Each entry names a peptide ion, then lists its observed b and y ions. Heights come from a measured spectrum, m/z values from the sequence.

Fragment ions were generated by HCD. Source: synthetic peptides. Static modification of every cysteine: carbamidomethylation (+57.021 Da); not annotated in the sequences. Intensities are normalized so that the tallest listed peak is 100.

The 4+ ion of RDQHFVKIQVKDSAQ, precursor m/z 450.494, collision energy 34
(147.076 86) = y(1)
(218.114 7) = y(2)
(269.130 54) = b(4) 2+
(272.135 100) = b(2)
(342.194 3) = b(8) 3+
(342.664 69) = b(5) 2+
(392.198 34) = b(6) 2+
(400.194 56) = b(3)
(456.246 20) = b(7) 2+
(460.602 11) = b(11) 3+
(467.261 1) = y(12) 3+
(498.944 20) = b(12) 3+
(508.790 4) = y(9) 2+
(512.788 20) = b(8) 2+
(527.955 17) = b(13) 3+
(537.253 94) = b(4)
(548.267 7) = y(5)
(551.634 4) = b(14) 3+
(576.817 25) = b(9) 2+
(626.352 24) = b(10) 2+
(631.859 3) = y(11) 2+
(647.336 7) = y(6)
(684.321 20) = b(5)
(690.399 4) = b(11) 2+
(747.912 3) = b(12) 2+
(775.394 1) = y(7)
(783.390 35) = b(6)
(888.479 3) = y(8)
(911.485 7) = b(7)
(1024.569 3) = b(8)

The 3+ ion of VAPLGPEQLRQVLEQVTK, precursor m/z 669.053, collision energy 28
(147.113 2) = y(1)
(171.113 12) = b(2)
(248.160 5) = y(2)
(268.166 10) = b(3)
(784.444 22) = y(13) 2+
(812.954 100) = y(14) 2+
(869.497 27) = y(15) 2+
(918.023 54) = y(16) 2+

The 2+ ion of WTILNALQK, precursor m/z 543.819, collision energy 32
(147.113 37) = y(1)
(275.171 24) = y(2)
(288.134 44) = b(2)
(343.713 2) = y(6) 2+
(388.255 18) = y(3)
(400.255 4) = y(7) 2+
(401.218 8) = b(3)
(459.293 30) = y(4)
(514.302 4) = b(4)
(573.336 76) = y(5)
(686.420 74) = y(6)
(699.382 2) = b(6)
(799.504 100) = y(7)
(900.551 59) = y(8)

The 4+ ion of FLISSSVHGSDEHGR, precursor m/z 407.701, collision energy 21
(232.140 2) = y(2)
(249.625 4) = y(4) 2+
(261.160 19) = b(2)
(298.799 1) = y(8) 3+
(369.199 2) = y(3)
(379.165 3) = y(7) 2+
(389.843 4) = y(11) 3+
(418.853 29) = y(12) 3+
(447.694 12) = y(8) 2+
(456.548 44) = y(13) 3+
(494.243 2) = y(14) 3+
(497.228 2) = y(9) 2+
(498.242 4) = y(4)
(540.745 7) = y(10) 2+
(584.260 39) = y(11) 2+
(627.777 100) = y(12) 2+
(684.319 3) = y(13) 2+
(700.301 1) = y(6)
(757.322 6) = y(7)
(894.381 1) = y(8)

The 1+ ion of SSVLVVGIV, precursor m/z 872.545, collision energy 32
(175.071 1) = b(2)
(231.170 6) = y(2)
(274.140 57) = b(3)
(288.192 3) = y(3)
(387.224 100) = b(4)
(486.292 58) = b(5)
(585.361 8) = b(6)
(642.382 14) = b(7)
(755.466 3) = b(8)

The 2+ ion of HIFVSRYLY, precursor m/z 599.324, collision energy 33
(182.081 3) = y(1)
(251.150 40) = b(2)
(370.714 3) = b(6) 2+
(398.219 4) = b(3)
(452.245 3) = b(7) 2+
(497.287 1) = b(4)
(508.787 3) = b(8) 2+
(614.330 1) = y(4)
(701.362 8) = y(5)
(800.430 14) = y(6)
(947.499 100) = y(7)
(1060.583 26) = y(8)

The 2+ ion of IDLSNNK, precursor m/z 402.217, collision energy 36
(147.113 47) = y(1)
(229.118 100) = b(2)
(261.156 43) = y(2)
(375.199 16) = y(3)
(462.231 30) = y(4)
(575.315 15) = y(5)
(690.342 14) = y(6)

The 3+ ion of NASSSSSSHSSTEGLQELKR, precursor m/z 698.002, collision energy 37
(175.119 63) = y(1)
(186.087 100) = b(2)
(273.119 12) = b(3)
(303.214 23) = y(2)
(416.298 27) = y(3)
(422.256 12) = y(7) 2+
(545.341 32) = y(4)
(624.333 10) = y(11) 2+
(673.399 50) = y(5)
(692.863 47) = y(12) 2+
(736.379 18) = y(13) 2+
(779.895 22) = y(14) 2+
(786.483 10) = y(6)
(823.411 30) = y(15) 2+
(843.505 78) = y(7)
(866.927 47) = y(16) 2+
(910.443 67) = y(17) 2+
(953.959 98) = y(18) 2+
(972.547 37) = y(8)
(989.477 10) = y(19) 2+
(1073.595 37) = y(9)
(1160.627 68) = y(10)
(1247.659 98) = y(11)
(1384.718 25) = y(12)

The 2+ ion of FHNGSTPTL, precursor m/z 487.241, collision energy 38
(132.102 32) = y(1)
(233.150 22) = y(2)
(285.135 100) = b(2)
(330.202 20) = y(3)
(399.178 23) = b(3)
(456.199 16) = b(4)
(543.231 10) = b(5)
(644.279 20) = b(6)

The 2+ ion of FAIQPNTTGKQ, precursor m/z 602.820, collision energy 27
(147.076 18) = y(1)
(219.113 29) = b(2)
(275.171 2) = y(2)
(332.197 17) = b(3)
(373.196 2) = y(7) 2+
(433.241 3) = y(4)
(437.225 3) = y(8) 2+
(460.255 9) = b(4)
(493.767 4) = y(9) 2+
(529.785 2) = b(10) 2+
(534.288 4) = y(5)
(648.331 3) = y(6)
(745.384 100) = y(7)
(772.399 8) = b(7)
(873.446 12) = b(8)
(986.527 11) = y(9)
(1058.563 5) = b(10)

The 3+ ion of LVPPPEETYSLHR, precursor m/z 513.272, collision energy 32
(156.593 1) = y(2) 2+
(175.119 8) = y(1)
(213.135 2) = y(3) 2+
(213.160 13) = b(2)
(256.651 5) = y(4) 2+
(312.178 8) = y(2)
(338.182 4) = y(5) 2+
(388.706 2) = y(6) 2+
(425.262 9) = y(3)
(512.294 28) = y(4)
(517.749 1) = y(8) 2+
(566.275 33) = y(9) 2+
(614.801 100) = y(10) 2+
(663.328 44) = y(11) 2+
(675.357 10) = y(5)
(776.405 6) = y(6)
(905.448 7) = y(7)
(1034.490 4) = y(8)
(1131.543 19) = y(9)
(1228.596 3) = y(10)